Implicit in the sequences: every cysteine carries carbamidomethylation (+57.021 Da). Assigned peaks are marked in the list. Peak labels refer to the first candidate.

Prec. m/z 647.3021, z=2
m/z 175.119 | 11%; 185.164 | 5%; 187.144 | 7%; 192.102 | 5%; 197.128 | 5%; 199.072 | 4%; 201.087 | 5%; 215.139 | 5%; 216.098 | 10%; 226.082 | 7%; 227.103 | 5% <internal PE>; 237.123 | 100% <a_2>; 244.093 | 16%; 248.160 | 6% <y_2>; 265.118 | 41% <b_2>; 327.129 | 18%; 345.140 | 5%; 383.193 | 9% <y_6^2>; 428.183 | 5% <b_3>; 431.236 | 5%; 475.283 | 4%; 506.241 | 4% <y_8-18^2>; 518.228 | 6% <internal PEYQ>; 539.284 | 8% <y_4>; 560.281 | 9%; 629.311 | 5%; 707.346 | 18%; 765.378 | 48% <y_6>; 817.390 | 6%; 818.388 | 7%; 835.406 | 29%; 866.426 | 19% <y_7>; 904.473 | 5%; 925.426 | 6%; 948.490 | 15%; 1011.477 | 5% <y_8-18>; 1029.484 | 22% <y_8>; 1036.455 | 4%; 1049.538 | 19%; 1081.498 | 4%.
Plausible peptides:
1) TYYTPEYQTK, almost certain, 99%
Mods: none; Intensity explained: 54%; Cleavages seen: 5 of 9; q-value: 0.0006; Measured neutral mass: 1292.590 Da; Cleavage: one end was not made by the enzyme; Residues whose order the peaks leave open: T1-Y2, P5-E6, Y7-Q8, T9-K10

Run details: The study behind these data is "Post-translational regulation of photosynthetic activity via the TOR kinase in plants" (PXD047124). Source species: Nicotiana benthamiana. Enzymatic digestion was performed using trypsin. Note that the data were acquired on Q Exactive with HCD fragmentation.